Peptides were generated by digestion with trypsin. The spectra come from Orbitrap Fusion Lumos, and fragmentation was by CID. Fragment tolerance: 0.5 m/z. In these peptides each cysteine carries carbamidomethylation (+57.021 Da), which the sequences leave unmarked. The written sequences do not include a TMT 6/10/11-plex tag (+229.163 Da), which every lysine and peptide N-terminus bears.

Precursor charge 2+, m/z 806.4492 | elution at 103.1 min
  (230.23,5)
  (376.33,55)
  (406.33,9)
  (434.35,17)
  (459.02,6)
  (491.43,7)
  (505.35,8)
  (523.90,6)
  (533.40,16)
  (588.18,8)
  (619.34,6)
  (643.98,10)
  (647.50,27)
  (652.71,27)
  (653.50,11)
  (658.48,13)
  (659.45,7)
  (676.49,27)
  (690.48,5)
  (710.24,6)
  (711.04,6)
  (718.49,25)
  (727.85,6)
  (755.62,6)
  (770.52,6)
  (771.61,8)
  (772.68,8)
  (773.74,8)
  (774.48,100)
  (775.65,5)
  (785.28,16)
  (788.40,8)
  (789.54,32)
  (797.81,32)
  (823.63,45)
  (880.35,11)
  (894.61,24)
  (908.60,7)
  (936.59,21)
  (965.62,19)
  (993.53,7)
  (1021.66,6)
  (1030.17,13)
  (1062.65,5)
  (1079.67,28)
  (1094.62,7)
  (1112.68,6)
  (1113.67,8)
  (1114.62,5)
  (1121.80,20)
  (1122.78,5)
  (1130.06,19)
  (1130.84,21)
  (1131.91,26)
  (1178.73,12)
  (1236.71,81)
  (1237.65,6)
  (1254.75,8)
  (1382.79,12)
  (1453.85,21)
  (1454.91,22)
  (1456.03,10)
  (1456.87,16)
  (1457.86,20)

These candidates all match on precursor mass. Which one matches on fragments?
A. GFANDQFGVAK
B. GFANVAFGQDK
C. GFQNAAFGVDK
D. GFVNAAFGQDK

D, which is GFVNAAFGQDK.

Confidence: secure
Marked peaks:
y1 376.33
a2 406.33
b2 434.35
y2 491.43
a3 505.35
b3 533.40
b4 647.50
y4-H2O 658.48
y4 676.49
a5 690.48
b5 718.49
b6-H2O 771.61
b6 789.54
p-H2O++ 797.81
y5 823.63
y6 894.61
a7 908.60
b7 936.59
y7 965.62
b8 993.53
y8-NH3 1062.65
y8 1079.67
b9 1121.80
b9 13C 1122.78
y9 1178.73
b10 1236.71
b10 13C 1237.65